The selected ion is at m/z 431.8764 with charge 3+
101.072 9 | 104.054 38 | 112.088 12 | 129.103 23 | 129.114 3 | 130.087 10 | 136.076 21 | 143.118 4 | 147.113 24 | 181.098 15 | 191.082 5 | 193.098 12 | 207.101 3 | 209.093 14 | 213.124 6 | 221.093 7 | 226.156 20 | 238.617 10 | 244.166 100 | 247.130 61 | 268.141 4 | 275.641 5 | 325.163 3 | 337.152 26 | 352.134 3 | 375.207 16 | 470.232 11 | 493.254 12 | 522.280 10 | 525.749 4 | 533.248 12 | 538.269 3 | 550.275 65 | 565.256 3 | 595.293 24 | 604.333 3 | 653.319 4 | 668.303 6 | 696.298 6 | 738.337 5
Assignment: EPQRGMGYMPK 99%
PTMs: none
Molecular formula: C55H88N16O16S2
Calculated mass: 1292.6006 Da
Precursor error: +5.3 ppm
Bonds covered: 6 of 10
Protein: Coronin-1C (CORO1C, Q9ULV4)
Location: 312-322
Measured neutral mass: 1292.607 Da
Order not fixed by the main ion series: E1-Q3, R4-M6
Peaks accounted for:
m/z 101.072: imm(Q)
m/z 104.054: imm(M)
m/z 112.088: imm(R-NH3)
m/z 129.103: y1-H2O
m/z 129.114: imm(R)
m/z 130.087: y1-NH3
m/z 136.076: imm(Y)
m/z 147.113: y1
m/z 193.098: int(GY-CO)
m/z 209.093: b2-H2O
m/z 221.093: int(GY)
m/z 226.156: y2-H2O
m/z 244.166: y2
m/z 247.130: b4-H2O²⁺
m/z 275.641: b5-H2O²⁺
m/z 337.152: b3-H2O
m/z 352.134: int(MGY)
m/z 375.207: y3
m/z 470.232: y8²⁺
m/z 493.254: b4-H2O
m/z 525.749: y9-NH3²⁺
m/z 538.269: y4
m/z 550.275: b5-H2O
m/z 565.256: b10-H2O²⁺
m/z 595.293: y5
m/z 738.337: b7-H2O

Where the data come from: Material from Homo sapiens was analysed. Experimental condition: material: colorectal tissue, microdissected cells (FFPE); clinical group: cancer. The protease used was trypsin. The peptide ions were fragmented by HCD.